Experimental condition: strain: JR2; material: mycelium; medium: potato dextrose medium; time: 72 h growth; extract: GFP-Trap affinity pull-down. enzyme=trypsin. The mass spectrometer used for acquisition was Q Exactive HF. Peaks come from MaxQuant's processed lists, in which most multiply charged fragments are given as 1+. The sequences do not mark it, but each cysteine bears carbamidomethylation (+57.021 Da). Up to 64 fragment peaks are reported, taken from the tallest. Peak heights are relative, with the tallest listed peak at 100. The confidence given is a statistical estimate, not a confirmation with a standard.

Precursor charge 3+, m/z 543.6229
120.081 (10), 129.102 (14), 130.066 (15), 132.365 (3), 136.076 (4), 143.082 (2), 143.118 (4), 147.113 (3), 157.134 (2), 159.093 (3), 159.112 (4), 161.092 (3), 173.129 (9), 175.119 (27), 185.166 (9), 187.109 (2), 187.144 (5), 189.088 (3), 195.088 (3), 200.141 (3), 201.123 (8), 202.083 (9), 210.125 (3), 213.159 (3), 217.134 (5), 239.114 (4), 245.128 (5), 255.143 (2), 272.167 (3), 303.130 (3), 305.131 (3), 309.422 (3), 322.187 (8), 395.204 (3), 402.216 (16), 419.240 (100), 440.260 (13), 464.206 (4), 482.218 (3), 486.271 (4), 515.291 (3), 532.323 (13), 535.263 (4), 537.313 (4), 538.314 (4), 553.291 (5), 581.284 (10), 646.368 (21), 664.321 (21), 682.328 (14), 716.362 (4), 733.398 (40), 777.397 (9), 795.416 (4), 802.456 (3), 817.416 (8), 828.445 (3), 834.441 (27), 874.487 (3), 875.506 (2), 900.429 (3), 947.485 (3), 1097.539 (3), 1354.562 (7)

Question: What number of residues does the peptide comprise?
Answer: Residues: 14.

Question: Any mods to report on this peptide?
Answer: The answer is no.

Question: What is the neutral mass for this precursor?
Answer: The m/z less the proton mass (1.00728), all multiplied by 3, is 1627.847 Da.

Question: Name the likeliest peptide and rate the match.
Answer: VTHGWTLTSNIPFR
Certainty: secure

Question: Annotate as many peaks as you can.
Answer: 120.08 imm. F, 159.09 imm. W, 161.09 TS-CO internal, 173.13 a2, 175.12 y1, 189.09 TS internal, 195.09 HG internal, 201.12 b2, 202.08 SN internal, 210.13 y3^2, 217.13 PF-CO internal, 239.11 TH internal, 245.13 PF internal, 303.13 TSN internal, 322.19 y2, 395.20 b4, 402.22 y3-NH3, 419.24 y3, 482.22 THGW internal, 532.32 y4, 553.29 a5, 581.28 b5, 646.37 y5, 664.32 b6-H2O, 682.33 b6, 733.40 y6, 777.40 b7-H2O, 795.42 b7, 817.42 y7-NH3, 834.44 y7, 1097.54 b10

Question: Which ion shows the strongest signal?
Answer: That's y3 at m/z 419.240, in other words the last 3 residues (PFR), charge 1+.

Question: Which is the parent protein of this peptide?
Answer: Phosphoinositide phospholipase C (BJF96_g8295, A0AA44WBD1), residues 161 to 174; number of other genes with the same peptide: 1.

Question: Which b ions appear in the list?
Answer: b2, b4, b5, b6, b7 and b10.